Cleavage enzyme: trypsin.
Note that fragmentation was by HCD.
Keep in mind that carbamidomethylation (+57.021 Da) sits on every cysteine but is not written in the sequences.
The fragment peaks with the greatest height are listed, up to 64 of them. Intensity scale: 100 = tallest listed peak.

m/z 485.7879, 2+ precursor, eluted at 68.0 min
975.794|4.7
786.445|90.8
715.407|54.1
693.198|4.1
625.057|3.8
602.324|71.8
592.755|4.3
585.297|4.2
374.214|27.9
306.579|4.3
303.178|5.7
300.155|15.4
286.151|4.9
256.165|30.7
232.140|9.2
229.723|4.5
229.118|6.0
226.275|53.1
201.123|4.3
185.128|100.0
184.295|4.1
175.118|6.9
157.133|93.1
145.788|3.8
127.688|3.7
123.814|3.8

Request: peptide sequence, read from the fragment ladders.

The 2+ precursor at m/z 485.7879 corresponds to a neutral mass of 969.561 Da.

y series, read from the C-terminus, starting from water plus a proton (19.018):
y1 175.118: +156.100 = R
y2 232.140: +57.022 = G
y3 303.178: +71.038 = A
y4 374.214: +71.036 = A
y6 602.324: +228.110 = a mass that would fit D + L/I, or E + V, or M + P
y7 715.407: +113.083 = L/I
y8 786.445: +71.038 = A
From the final y ion to the full peptide (MH+): 184.12 = a mass that would fit A + L/I

b ladder, read from the N-terminal end, beginning with a proton (1.007):
b2 185.128: +184.121 = a mass that would fit A + L/I
b3 256.165: +71.037 = A

So far the sequence reads <184.121>AL<228.110>AAGR, with masses in place of the unread parts. Any L could be I.

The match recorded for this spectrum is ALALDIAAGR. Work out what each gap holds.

184.121 = AL (calculated 184.121)
228.110 = DI (calculated 228.111)
Its calculated mass is 969.561 Da, and the precursor gives 969.561.

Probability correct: 0.99
Fragment matches: a2 157.133, y1 175.118, b2 185.128, internal-LD-CO 201.123, internal-LD 229.118, y2 232.140, b3 256.165, y3-NH3 286.151, internal-ALD 300.155, y3 303.178, y4 374.214, y6-NH3 585.297, y6 602.324, y7 715.407, y8 786.445